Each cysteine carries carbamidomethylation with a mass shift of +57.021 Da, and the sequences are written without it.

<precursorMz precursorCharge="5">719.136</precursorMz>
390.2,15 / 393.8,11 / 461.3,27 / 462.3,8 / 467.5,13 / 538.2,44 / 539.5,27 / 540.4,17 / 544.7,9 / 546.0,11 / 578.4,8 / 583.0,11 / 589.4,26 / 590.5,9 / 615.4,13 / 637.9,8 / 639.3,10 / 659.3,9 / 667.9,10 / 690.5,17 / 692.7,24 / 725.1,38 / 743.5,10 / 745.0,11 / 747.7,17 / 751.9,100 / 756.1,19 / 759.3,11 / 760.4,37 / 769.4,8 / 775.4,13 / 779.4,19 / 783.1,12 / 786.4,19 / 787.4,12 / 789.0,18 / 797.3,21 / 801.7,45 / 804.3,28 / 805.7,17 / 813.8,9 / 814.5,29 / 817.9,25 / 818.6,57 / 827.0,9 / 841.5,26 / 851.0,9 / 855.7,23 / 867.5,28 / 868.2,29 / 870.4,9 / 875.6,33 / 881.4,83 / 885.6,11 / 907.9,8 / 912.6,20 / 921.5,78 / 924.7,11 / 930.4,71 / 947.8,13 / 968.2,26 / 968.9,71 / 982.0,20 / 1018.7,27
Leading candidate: HGLDN[+0.9840]YRGYSLGNWVCAAKFESNFNTQATNR
Probability correct: 0.90
Mods: deamidation on N5
Elemental formula: C156H227N47O50S
Matched intensity: 30%
Protein: Lysozyme C (LYZ, P00698)
Location: 33-63
Species: Gallus gallus
Matched peaks: 390.2 y(3) +TNR; 461.3 y(4) +A; 589.4 y(5) +Q; 690.5 y(6) +T; 804.3 y(7) +N; 538.2 b(5); 583.0 b(10)^2; 639.3 b(11)^2 +L; 667.9 b(12)^2 +G; 725.1 b(13)^2 +N; 867.5 b(15)^2 +WV; 1018.7 b(18)^2 +CAA; 881.4 b(23)^3; 930.4 y(16)^2 or b(24)^3; 462.3 y(4) M+1; 590.5 y(5) M+1

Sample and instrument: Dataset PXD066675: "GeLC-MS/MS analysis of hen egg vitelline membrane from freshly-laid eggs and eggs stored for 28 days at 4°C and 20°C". The sample analysed here came from Gallus gallus. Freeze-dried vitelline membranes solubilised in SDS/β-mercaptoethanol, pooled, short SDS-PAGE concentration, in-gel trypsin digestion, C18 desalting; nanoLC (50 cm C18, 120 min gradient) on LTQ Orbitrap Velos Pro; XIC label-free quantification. Conditions of this sample: strain: Lohmann Tradition laying hens; material: egg vitelline membrane; time: 0 days (freshly laid); treatment: none (freshly laid). enzyme=trypsin. Measurements were performed with LTQ Orbitrap Velos as the instrument. Fragments were measured at unit resolution, so match them within 0.5 m/z.